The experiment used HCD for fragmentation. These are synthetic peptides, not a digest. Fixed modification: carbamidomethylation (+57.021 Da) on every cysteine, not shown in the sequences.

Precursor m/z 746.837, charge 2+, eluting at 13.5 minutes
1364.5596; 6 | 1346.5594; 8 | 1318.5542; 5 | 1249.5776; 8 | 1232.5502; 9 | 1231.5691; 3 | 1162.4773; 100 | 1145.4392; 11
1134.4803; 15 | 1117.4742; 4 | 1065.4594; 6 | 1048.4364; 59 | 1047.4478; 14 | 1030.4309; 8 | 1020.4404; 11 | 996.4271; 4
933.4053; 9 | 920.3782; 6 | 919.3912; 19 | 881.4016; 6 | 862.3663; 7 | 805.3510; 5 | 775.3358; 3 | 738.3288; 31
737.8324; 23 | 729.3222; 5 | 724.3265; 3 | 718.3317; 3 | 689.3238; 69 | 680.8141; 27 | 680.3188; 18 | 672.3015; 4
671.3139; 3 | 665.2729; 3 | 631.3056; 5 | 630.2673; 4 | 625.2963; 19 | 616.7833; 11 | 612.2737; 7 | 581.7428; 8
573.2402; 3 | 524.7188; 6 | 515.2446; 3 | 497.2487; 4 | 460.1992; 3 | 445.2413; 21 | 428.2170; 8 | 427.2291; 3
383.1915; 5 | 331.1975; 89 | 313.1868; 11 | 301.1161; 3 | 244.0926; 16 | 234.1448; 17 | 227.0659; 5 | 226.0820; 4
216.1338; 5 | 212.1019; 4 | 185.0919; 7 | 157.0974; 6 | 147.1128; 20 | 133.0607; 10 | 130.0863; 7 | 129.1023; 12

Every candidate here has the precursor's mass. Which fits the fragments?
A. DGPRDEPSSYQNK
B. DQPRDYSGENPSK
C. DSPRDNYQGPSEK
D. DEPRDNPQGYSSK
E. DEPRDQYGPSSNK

Candidate B.

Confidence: high, 99%
Fragment annotation: y1-18 = 129.1023, y1-17 = 130.0863, y1 = 147.1128, int(PS-28) = 157.0974, int(PS) = 185.0919, int(NP) = 212.1019, y2-18 = 216.1338, b2-18 = 226.0820, b2-17 = 227.0659, y2 = 234.1448, b2 = 244.0926, int(GEN) = 301.1161, y3-18 = 313.1868, y3 = 331.1975, y4-18 = 427.2291, y4-17 = 428.2170, y4 = 445.2413, b8^2 = 460.1992, b4 = 497.2487, b9^2 = 524.7188, b10^2 = 581.7428, b5 = 612.2737, y11-17^2 = 616.7833, y11^2 = 625.2963, b11^2 = 630.2673, y6 = 631.3056, b12-17^2 = 665.2729, y12-18^2 = 680.3188, y12-17^2 = 680.8141, y12^2 = 689.3238, y7 = 718.3317, p-18^2 = 737.8324, p-17^2 = 738.3288, b6 = 775.3358, b7 = 862.3663, y8 = 881.4016, b8 = 919.3912, y9 = 996.4271, a9 = 1020.4404, b9-18 = 1030.4309, b9 = 1048.4364, a10 = 1134.4803, b10-17 = 1145.4392, b10 = 1162.4773, y11-18 = 1231.5691, y11-17 = 1232.5502, y11 = 1249.5776, b12 = 1346.5594